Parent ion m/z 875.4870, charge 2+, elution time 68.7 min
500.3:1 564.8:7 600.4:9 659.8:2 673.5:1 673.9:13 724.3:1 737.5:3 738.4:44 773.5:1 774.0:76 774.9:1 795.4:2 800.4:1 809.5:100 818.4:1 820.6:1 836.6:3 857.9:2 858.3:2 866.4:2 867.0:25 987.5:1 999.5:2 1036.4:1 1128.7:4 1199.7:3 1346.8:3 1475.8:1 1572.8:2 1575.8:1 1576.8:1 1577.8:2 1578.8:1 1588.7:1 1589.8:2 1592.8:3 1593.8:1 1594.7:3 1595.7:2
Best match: [TMTpro]-K[TMTpro]VYEAFEAAN 99%
Modifications: a TMTpro tag on the N-terminus and a TMTpro tag on K1
Elemental formula: C68[13C]14H126N14[15N]4O23
Precursor error: +0.0 ppm
Share of listed intensity explained: 77%
Cleavages seen: 8 of 9
Protein match: Histone protein Lsr2 (KY5_3897, A0A291QBT4)
Protein's organism: Streptomyces formicae
Neutral mass: 1748.959 Da
Order not shown by the fragments: Y3-E4
Fragment assignments: 600.4 -> b5²⁺, 673.9 -> b6²⁺, 737.5 -> b1, 738.4 -> b7²⁺, 774.0 -> b8²⁺, 809.5 -> b9²⁺, 836.6 -> b2, 1128.7 -> b4, 1199.7 -> b5, 1346.8 -> b6, 1475.8 -> b7

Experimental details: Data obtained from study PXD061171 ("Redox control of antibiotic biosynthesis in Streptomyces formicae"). In terms of species, the sample is from Streptomyces formicae. Sample details: material: whole-cell biomass; medium: SFM agar; time: 5 days growth. The peptides result from digestion with trypsin. Mass spectrometer: Orbitrap Eclipse. Fragmentation method: CID. Expect fragment mass errors of up to 0.5 m/z.